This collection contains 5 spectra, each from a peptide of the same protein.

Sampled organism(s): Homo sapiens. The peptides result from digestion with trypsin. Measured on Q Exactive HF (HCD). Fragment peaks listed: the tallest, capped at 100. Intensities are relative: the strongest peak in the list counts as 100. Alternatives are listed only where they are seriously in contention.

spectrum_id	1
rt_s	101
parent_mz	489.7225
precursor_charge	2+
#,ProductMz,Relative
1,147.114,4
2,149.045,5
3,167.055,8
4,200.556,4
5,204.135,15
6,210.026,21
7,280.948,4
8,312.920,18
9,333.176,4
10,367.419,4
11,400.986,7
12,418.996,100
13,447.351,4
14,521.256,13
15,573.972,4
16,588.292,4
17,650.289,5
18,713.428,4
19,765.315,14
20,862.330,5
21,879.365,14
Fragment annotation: {"147.114": "y1 +K", "204.135": "y2 +G", "333.176": "y3 +E", "521.256": "y5 +ST", "650.289": "y6 +E", "765.315": "y7 +D", "879.365": "y8 +N", "862.330": "y8-NH3"}
Suggested sequence: VNDESTEGK
Confidence in the match: secure, 99%

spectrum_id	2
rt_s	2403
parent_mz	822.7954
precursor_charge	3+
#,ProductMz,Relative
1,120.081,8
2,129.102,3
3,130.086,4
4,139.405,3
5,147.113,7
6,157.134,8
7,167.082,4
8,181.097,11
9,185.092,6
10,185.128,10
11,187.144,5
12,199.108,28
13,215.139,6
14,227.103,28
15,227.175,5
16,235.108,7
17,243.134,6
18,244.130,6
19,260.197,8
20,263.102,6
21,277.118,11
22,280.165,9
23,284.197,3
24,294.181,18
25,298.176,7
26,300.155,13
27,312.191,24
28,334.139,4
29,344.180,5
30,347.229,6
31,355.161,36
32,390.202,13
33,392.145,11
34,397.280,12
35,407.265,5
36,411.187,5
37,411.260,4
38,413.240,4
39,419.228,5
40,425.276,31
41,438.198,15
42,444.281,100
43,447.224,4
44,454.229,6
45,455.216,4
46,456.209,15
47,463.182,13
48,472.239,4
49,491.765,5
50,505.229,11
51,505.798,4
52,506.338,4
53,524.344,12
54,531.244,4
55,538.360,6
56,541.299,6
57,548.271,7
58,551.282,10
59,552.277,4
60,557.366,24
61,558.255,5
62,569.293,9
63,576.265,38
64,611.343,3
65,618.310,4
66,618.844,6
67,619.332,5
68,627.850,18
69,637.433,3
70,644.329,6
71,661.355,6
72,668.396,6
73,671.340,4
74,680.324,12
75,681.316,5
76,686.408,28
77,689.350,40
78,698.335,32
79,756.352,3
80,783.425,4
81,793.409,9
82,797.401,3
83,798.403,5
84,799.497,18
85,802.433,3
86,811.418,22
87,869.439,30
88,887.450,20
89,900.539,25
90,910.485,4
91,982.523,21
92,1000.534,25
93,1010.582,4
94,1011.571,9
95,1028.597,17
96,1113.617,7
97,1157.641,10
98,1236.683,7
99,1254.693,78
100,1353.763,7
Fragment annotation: {"147.113": "y1 +K", "260.197": "y2 +I", "347.229": "y3 +S", "444.281": "y4 +P", "557.366": "y5 +I", "686.408": "y6 +E", "799.497": "y7 +I", "900.539": "y8 +T", "1028.597": "y9 +Q", "1157.641": "y10 +E", "1254.693": "y11 +P", "627.850": "y11^2+", "1353.763": "y12 +V", "1010.582": "y18^2+", "185.128": "b2 +IA", "300.155": "b3 +D", "447.224": "b4 +F", "576.265": "b5 +E", "689.350": "b6 +L", "887.450": "b8 +PT", "1000.534": "b9 +I", "1113.617": "b10 +I", "129.102": "y1-H2O", "130.086": "y1-NH3", "668.396": "y6-H2O", "1011.571": "y9-NH3", "505.798": "y9-H2O^2+", "1236.683": "y11-H2O", "618.844": "y11-H2O^2+", "619.332": "y11-NH3^2+", "558.255": "b5-H2O", "671.340": "b6-H2O", "869.439": "b8-H2O", "982.523": "b9-H2O", "157.134": "a2", "419.228": "a4", "548.271": "a5", "661.355": "a6", "167.082": "internal-PS-H2O", "181.097": "internal-PT-H2O", "185.092": "internal-PS", "187.144": "internal-TI-CO", "199.108": "internal-PT", "215.139": "internal-TI", "227.103": "internal-PE", "227.175": "internal-II", "235.108": "internal-DF-CO", "243.134": "internal-EL", "263.102": "internal-DF", "277.118": "internal-FE", "280.165": "internal-IPS-H2O", "294.181": "internal-LPT-H2O", "298.176": "internal-IPS", "312.191": "internal-LPT", "334.139": "internal-ADF", "344.180": "internal-TIE", "355.161": "internal-PEQ", "390.202": "internal-FEL", "392.145": "internal-DFE", "411.260": "internal-IPSI", "425.276": "internal-LPTI", "454.229": "internal-VPEQ", "456.209": "internal-PEQT", "463.182": "internal-ADFE", "472.239": "internal-EQTI", "505.229": "internal-DFEL", "524.344": "internal-PTIIV", "569.293": "internal-PEQTI", "698.335": "internal-PEQTIE", "120.081": "imm(F)"}
Suggested sequence: IADFELPTIIVPEQTIEIPSIK
Confidence in the match: secure, 99%

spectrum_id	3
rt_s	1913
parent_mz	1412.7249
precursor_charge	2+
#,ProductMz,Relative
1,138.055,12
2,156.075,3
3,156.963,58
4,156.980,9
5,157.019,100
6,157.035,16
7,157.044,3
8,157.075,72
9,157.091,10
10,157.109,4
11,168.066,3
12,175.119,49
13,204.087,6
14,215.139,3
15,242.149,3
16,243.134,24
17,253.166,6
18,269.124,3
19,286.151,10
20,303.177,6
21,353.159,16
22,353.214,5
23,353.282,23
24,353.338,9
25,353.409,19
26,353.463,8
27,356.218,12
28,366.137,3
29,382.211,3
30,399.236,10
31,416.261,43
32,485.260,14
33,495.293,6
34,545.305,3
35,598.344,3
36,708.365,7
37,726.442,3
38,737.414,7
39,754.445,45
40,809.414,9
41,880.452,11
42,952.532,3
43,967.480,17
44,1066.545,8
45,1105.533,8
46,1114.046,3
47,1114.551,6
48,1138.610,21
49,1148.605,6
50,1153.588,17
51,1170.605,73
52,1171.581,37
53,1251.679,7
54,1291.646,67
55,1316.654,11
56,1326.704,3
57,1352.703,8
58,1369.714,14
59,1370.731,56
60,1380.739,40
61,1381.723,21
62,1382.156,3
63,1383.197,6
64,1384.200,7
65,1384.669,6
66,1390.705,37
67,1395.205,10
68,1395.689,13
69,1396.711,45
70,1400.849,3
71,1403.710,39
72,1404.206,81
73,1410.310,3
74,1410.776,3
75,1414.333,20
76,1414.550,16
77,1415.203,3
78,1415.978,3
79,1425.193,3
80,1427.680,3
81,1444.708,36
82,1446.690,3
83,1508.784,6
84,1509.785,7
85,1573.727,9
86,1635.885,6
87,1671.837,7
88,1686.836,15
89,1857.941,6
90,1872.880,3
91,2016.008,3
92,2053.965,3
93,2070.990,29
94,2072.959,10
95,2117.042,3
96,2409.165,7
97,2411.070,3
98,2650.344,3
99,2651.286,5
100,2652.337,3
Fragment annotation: {"175.119": "y1 +R", "303.177": "y2 +Q", "416.261": "y3 +L", "545.305": "y4 +E", "708.365": "y5 +Y", "809.414": "y6 +T", "880.452": "y7 +A", "967.480": "y8 +S", "1066.545": "y9 +V", "1153.588": "y10 +S", "1316.654": "y11 +Y", "1444.708": "y12 +Q", "1573.727": "y13 +E", "1686.836": "y14 +I", "1872.880": "y16 +GE", "2070.990": "y18 +PT", "1114.046": "y19^2+ +R", "1170.605": "y20^2+ +L", "1291.646": "y22^2+ +LE", "243.134": "b2 +LE", "356.218": "b3 +L", "485.260": "b4 +E", "598.344": "b5 +L", "754.445": "b6 +R", "952.532": "b8 +PT", "1138.610": "b10 +GE", "1251.679": "b11 +I", "1380.739": "b12 +E", "1508.784": "b13 +Q", "1671.837": "b14 +Y", "1857.941": "b16 +SV", "2016.008": "b18 +SA", "2117.042": "b19 +T", "2409.165": "b21 +YE", "2650.344": "b23 +LQ", "157.109": "y1-H2O", "286.151": "y2-NH3", "399.236": "y3-NH3", "1427.680": "y12-NH3", "2053.965": "y18-NH3", "1105.533": "y19-NH3^2+", "737.414": "b6-NH3", "215.139": "a2", "1403.710": "precursor-H2O^2+", "1404.206": "precursor-NH3^2+", "242.149": "internal-LQ", "1114.551": "y19^2+ M+1", "1509.785": "b13 M+1"}
Suggested sequence: LELELRPTGEIEQYSVSATYELQR
Confidence in the match: secure, 99%

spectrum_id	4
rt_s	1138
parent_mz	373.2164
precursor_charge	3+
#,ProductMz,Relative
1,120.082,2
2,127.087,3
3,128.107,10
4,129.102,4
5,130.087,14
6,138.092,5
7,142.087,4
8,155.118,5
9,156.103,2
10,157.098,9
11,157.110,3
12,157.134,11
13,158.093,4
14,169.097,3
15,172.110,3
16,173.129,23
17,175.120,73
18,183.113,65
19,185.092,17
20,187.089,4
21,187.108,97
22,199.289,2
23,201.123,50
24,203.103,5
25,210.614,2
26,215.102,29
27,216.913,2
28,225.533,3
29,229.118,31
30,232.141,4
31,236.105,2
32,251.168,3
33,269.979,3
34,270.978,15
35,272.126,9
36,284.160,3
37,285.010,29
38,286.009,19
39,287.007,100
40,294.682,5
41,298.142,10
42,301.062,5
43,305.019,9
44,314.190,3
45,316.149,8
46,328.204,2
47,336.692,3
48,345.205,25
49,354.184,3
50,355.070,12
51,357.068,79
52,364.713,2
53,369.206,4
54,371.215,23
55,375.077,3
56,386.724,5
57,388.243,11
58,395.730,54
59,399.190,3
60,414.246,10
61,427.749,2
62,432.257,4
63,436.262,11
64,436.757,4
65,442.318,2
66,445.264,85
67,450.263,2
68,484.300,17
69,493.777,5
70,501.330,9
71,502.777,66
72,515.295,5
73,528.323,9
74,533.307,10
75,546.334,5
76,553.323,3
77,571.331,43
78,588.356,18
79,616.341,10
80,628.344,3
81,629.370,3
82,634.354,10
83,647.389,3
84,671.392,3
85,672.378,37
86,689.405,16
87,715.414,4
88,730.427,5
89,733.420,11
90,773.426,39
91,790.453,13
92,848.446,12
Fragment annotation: {"175.120": "y1 +R", "388.243": "y3 +GR", "501.330": "y4 +I", "251.168": "y4^2+", "588.356": "y5 +S", "294.682": "y5^2+", "689.405": "y6 +T", "345.205": "y6^2+", "790.453": "y7 +T", "395.730": "y7^2+", "445.264": "y8^2+ +V", "502.777": "y9^2+ +D", "229.118": "b2 +LD", "158.093": "y1-NH3", "314.190": "y2-NH3", "371.215": "y3-NH3", "484.300": "y4-NH3", "571.331": "y5-NH3", "671.392": "y6-H2O", "672.378": "y6-NH3", "336.692": "y6-NH3^2+", "773.426": "y7-NH3", "386.724": "y7-H2O^2+", "436.262": "y8-H2O^2+", "436.757": "y8-NH3^2+", "493.777": "y9-H2O^2+", "201.123": "a2", "185.092": "internal-TT-H2O", "187.108": "internal-DV-CO", "203.103": "internal-TT", "215.102": "internal-DV", "298.142": "internal-DVT-H2O", "316.149": "internal-DVT", "414.246": "internal-SIGR"}
Suggested sequence: LDVTTSIGRR
Confidence in the match: secure, 99%

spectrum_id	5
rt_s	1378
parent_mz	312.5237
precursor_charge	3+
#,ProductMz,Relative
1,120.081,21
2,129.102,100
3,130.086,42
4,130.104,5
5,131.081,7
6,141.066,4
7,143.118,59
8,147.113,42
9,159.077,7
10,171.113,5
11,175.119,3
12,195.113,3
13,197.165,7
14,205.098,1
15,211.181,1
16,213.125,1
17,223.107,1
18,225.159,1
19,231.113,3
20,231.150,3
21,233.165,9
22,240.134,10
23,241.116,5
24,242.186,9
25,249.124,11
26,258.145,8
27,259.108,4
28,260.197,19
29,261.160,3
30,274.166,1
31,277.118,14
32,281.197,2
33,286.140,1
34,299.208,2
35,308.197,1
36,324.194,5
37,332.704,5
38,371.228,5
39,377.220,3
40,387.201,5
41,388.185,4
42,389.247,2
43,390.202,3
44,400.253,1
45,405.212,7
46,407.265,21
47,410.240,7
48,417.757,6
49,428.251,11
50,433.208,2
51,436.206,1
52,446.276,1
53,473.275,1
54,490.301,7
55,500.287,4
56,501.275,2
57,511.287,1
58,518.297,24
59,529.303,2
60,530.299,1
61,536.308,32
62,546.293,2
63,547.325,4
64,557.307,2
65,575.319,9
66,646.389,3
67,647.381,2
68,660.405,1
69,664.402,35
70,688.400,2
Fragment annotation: {"147.113": "y1 +K", "260.197": "y2 +L", "407.265": "y3 +F", "536.308": "y4 +E", "664.402": "y5 +K", "332.704": "y5^2+", "389.247": "y6^2+ +L", "417.757": "y7^2+ +G", "159.077": "b2 +TG", "400.253": "b4 +LK", "529.303": "b5 +E", "129.102": "y1-H2O", "130.086": "y1-NH3", "242.186": "y2-H2O", "518.297": "y4-H2O", "646.389": "y5-H2O", "647.381": "y5-NH3", "324.194": "y5-NH3^2+", "141.066": "b2-H2O", "511.287": "b5-H2O", "131.081": "a2", "143.118": "internal-GL-CO", "171.113": "internal-GL", "233.165": "internal-FL-CO", "240.134": "internal-KE-H2O", "249.124": "internal-EF-CO", "258.145": "internal-KE", "259.108": "internal-EF-H2O", "261.160": "internal-FL", "277.118": "internal-EF", "299.208": "internal-GLK", "371.228": "internal-LKE", "387.201": "internal-KEF-H2O", "390.202": "internal-EFL", "405.212": "internal-KEF", "428.251": "internal-GLKE", "120.081": "imm(F)", "130.104": "y1-H2O M+1"}
Suggested sequence: TGLKEFLK
Confidence in the match: secure, 99%

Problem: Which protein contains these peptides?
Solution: Apolipoprotein B-100 (APOB, P04114).